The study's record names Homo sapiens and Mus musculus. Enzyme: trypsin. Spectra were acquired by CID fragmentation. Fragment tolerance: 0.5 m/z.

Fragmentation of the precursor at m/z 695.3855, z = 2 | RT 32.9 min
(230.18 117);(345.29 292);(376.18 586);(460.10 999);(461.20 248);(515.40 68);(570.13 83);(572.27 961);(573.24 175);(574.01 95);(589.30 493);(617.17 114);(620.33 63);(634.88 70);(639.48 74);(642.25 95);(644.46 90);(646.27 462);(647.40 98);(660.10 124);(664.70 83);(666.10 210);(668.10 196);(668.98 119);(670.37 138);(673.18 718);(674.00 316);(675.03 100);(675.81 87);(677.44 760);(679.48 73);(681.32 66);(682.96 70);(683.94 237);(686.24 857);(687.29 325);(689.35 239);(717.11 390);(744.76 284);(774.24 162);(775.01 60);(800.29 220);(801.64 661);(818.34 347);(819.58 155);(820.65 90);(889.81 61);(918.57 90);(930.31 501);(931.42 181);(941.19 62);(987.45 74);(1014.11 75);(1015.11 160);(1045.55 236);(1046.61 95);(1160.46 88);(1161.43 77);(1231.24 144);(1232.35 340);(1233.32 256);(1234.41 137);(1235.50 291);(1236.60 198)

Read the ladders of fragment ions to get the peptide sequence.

The precursor is at m/z 695.3855, its charge is 2+, and its neutral mass is 1388.756 Da.

y ladder, starting at 19.018 for water plus a proton, read from the C-terminus:
y1 376.18: +357.16 = K(+229.16)
y3 572.27: +196.09 = a gap consistent with P + V
y4 673.18: +100.91 = T
y ion 801.64: +128.46 = a gap consistent with Q, or A + G
y ion 930.31: +128.67 = E
y ion 1045.55: +115.24 = D
What remains between the final y ion and the whole peptide (MH+)? 344.21 = D with the terminal +229.16

Stepping through the b ions from the N-terminus, beginning from a proton (1.007):
b1 345.29: +344.28 = D with the terminal +229.16
b2 460.10: +114.81 = D
b3 589.30: +129.20 = E
b4 646.27: +56.97 = G
b5 717.11: +70.84 = A
b6 818.34: +101.23 = T
Step from the final b ion to the whole peptide (MH+ - H2O): 553.41 = residues left unassigned

Combined: (tmt)-DDEGAT{196.09}K(tmt). These steps give only the mass of each gap.

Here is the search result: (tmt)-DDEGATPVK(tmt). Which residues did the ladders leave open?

PV accounts for the 196.09 gap (calc. 196.121).
Peptide mass: 1388.755 Da (calculated).

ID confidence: 99%
Matched peaks: b1 at 345.29, y1 at 376.18, b2 at 460.10, b2 iso1 at 461.20, y3 at 572.27, y3 iso1 at 573.24, b3 at 589.30, b4 at 646.27, b4 iso1 at 647.40, y4 at 673.18, y4 iso1 at 674.00, prec-H2O++ at 686.24, b5 at 717.11, b6-H2O at 800.29, y6 at 801.64, b6 at 818.34, y7 at 930.31, y7 iso1 at 931.42, y8 at 1045.55, y8 iso1 at 1046.61